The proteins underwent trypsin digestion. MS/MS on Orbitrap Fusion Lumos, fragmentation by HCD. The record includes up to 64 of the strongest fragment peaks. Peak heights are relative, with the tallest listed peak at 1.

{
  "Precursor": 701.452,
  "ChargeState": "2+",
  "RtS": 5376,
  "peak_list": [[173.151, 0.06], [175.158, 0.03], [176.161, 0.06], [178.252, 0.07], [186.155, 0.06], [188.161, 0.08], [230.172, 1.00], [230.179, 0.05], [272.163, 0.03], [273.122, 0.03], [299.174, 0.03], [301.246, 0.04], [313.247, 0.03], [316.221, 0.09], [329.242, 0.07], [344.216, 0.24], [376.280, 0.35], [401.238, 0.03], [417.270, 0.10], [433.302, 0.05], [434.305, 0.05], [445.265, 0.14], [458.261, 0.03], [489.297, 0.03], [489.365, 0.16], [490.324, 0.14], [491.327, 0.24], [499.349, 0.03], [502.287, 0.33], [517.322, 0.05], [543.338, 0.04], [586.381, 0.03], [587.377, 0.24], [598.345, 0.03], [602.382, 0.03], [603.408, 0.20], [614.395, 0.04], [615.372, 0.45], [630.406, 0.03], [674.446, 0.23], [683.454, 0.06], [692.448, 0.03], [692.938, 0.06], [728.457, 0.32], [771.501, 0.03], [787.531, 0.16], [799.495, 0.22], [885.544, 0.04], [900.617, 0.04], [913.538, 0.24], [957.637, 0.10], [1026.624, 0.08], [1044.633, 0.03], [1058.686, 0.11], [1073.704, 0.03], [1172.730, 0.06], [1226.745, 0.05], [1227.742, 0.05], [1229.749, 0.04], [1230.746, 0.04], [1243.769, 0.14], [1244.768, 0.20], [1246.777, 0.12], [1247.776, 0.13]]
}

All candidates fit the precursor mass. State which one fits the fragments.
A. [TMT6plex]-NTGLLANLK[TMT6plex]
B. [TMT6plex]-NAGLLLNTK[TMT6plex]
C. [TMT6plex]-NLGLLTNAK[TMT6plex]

Candidate A, [TMT6plex]-NTGLLANLK[TMT6plex]. b and y ion matches: 16 for A, 4 for B and 4 for C.

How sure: 99%
Ion assignments:
376.280: y1
489.365: y2
603.408: y3
674.446: y4
787.531: y5
900.617: y6
957.637: y7
1058.686: y8
344.216: b1
445.265: b2
502.287: b3
615.372: b4
728.457: b5
799.495: b6
913.538: b7
1026.624: b8
586.381: y3-NH3
598.345: b4-NH3
316.221: a1
417.270: a2
587.377: a4
771.501: a6
885.544: a7
692.448: p-H2O++
692.938: p-NH3++
272.163: internal-TGL
299.174: internal-LAN
230.172: whole tag